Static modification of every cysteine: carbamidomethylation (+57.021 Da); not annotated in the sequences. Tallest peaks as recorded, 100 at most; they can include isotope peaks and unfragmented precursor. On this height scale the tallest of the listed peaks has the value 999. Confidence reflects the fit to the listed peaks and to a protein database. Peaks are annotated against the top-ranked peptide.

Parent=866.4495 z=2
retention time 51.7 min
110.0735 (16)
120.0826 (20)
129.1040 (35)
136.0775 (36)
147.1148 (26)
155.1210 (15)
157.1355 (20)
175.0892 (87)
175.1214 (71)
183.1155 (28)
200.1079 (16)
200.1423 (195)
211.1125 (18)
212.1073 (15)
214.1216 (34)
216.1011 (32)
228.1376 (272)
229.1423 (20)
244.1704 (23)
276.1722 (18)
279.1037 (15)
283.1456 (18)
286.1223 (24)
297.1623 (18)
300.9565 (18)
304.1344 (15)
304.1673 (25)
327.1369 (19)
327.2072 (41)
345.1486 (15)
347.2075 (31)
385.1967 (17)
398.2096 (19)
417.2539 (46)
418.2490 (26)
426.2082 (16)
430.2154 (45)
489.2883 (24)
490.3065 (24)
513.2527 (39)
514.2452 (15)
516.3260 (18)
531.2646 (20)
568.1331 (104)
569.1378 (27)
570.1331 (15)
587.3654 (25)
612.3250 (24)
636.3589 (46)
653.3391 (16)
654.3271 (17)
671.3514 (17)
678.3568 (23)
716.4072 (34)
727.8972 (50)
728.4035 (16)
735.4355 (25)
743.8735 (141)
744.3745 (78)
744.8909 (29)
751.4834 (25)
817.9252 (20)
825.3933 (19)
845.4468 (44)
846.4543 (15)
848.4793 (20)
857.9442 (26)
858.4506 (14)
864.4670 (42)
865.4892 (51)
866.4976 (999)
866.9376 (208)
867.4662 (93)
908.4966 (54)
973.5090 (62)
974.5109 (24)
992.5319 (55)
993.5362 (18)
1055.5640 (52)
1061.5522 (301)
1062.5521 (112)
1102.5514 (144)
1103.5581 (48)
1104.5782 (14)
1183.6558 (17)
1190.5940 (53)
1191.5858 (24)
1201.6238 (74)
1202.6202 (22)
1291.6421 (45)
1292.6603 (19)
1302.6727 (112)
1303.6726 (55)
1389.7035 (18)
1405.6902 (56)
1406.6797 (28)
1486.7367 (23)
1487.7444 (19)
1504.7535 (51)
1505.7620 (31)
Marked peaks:
175.1214	y1
304.1673	y2
417.2539	y3
516.3260	y4
587.3654	y5
716.4072	y6
845.4468	y7
973.5090	y8
1102.5514	y9
1201.6238	y10
1302.6727	y11
1504.7535	y12
228.1376	b2
430.2154	b3
531.2646	b4
1486.7367	y12-H2O
743.8735	y12-H2O++
211.1125	b2-NH3
513.2527	b4-H2O
612.3250	b5-H2O
200.1423	a2
229.1423	b2 isotope
744.3745	y12-H2O++ isotope
846.4543	y7 isotope
974.5109	y8 isotope
1103.5581	y9 isotope
1202.6202	y10 isotope
1303.6726	y11 isotope
1487.7444	y12-H2O isotope
1505.7620	y12 isotope
Potential peptides:
* NLW[+15.9949]TVEQEEAVIER - 90%
PTMs: oxidation on W3 | Molecular formula: C75H118N20O27 | Error: +21.3 ppm | Species: Brochothrix thermosphacta

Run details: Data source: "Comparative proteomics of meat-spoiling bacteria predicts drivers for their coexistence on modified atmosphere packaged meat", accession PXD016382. Proteins were digested with trypsin. Recorded with HCD fragmentation (instrument: Q Exactive HF-X).